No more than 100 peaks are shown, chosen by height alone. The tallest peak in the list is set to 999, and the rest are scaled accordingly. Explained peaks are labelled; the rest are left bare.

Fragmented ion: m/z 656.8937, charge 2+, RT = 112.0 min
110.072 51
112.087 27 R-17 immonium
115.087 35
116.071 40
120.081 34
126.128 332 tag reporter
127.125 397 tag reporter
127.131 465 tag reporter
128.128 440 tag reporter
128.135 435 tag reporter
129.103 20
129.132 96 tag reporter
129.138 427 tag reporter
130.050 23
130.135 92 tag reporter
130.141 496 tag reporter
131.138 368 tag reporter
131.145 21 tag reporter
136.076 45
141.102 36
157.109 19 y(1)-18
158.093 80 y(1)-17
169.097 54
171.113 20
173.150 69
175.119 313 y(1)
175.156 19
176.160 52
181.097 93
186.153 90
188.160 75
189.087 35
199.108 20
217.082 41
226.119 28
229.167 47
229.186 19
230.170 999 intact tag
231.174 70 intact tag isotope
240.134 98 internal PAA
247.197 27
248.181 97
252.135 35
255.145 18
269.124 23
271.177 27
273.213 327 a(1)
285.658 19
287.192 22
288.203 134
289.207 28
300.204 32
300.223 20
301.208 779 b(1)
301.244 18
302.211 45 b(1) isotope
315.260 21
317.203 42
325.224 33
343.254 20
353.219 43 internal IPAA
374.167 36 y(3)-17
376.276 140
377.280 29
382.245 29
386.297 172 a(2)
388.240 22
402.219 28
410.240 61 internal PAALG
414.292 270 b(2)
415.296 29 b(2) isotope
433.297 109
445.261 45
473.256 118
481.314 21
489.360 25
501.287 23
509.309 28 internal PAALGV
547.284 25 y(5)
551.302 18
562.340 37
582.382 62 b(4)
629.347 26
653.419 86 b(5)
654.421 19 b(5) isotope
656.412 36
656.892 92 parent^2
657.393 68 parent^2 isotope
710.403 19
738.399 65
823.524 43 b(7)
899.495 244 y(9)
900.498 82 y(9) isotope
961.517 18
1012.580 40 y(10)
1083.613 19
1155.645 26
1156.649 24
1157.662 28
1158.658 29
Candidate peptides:
* (+229.16)-AIPAALGVSER	99%
PTMs: a TMT 6/10/11-plex tag on the N-terminus
Calculated monoisotopic mass: 1311.7713 Da
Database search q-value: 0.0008
Taxon: Emiliania huxleyi
Precursor neutral mass: 1311.773 Da

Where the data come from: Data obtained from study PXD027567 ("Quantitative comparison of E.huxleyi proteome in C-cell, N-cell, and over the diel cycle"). This one is from Emiliania huxleyi. The proteins underwent trypsin digestion. Instrument: Q Exactive HF; fragmentation: HCD.